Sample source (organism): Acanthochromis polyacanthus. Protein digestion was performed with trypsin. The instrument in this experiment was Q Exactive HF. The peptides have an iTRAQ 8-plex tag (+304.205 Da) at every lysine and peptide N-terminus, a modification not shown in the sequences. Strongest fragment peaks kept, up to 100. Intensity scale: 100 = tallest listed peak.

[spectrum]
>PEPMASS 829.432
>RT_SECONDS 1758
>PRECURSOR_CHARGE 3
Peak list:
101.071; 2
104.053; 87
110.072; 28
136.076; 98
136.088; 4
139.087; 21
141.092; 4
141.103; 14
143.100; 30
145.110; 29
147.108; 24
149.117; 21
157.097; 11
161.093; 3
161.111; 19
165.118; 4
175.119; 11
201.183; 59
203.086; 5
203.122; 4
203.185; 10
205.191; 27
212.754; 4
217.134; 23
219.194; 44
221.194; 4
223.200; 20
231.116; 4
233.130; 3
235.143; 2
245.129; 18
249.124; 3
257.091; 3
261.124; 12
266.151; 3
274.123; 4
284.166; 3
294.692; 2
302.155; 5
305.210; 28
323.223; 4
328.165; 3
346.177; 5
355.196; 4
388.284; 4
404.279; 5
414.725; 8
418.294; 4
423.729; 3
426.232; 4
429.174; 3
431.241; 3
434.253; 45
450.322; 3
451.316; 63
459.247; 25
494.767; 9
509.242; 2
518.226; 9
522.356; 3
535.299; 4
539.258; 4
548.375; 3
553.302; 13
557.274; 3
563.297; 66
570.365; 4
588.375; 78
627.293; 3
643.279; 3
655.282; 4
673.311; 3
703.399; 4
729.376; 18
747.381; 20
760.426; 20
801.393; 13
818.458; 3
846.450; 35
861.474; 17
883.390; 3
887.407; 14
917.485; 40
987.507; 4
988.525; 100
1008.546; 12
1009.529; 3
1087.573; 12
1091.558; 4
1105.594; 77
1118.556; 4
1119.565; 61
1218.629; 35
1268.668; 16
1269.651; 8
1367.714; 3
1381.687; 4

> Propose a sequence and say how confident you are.
EEPSVAAMVYPFTGDHK
ID confidence: firm

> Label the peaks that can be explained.
- 988.53: b7
- 136.08: immonium Y
- 104.05: immonium M
- 588.38: y2
- 1105.59: y7
- 563.30: b2
- 451.32: y1
- 1119.57: b8
- 434.25: b1
- 917.49: b6
- 1218.63: b9
- 846.45: b5
- 305.21: whole tag
- 110.07: immonium H
- 217.13: PF-CO internal
- 760.43: y4
- 747.38: b4
- 245.13: PF internal
- 729.38: b4-H2O
- 861.47: y5
- 1268.67: y8
- 553.30: y7^2
- 1008.55: y6
- 1087.57: y7-H2O
- 261.12: YP internal
- 518.23: PFTGD internal
- 346.18: PFT internal
- 203.09: AM internal
- 302.16: AMV internal
- 1381.69: b10
- 203.12: MV-CO internal
- 535.30: a2
- 655.28: PFTGDH internal
- 703.40: y3
- 426.23: PSVAA internal
- 570.37: y2-H2O
- 231.12: MV internal
- 355.20: PSVA internal
- 274.12: AAM internal
- 249.12: FT internal
- 818.46: a5
- 431.24: y5^2
- 557.27: PSVAAM internal
- 328.17: PFT-H2O internal
- 1367.71: y9
- 509.24: YPFT internal
- 294.69: y2^2

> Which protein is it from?
ATP-citrate synthase (A0A3Q1GYE6), residues 488 to 504.

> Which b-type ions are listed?
b1, b2, b4, b5, b6, b7, b8, b9 and b10.

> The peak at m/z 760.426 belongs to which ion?
m/z 760.426, ion y4, the last 4 residues (GDHK), charge 1+.

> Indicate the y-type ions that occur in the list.
y1, y2, y3, y4, y5, y6, y7, y8 and y9.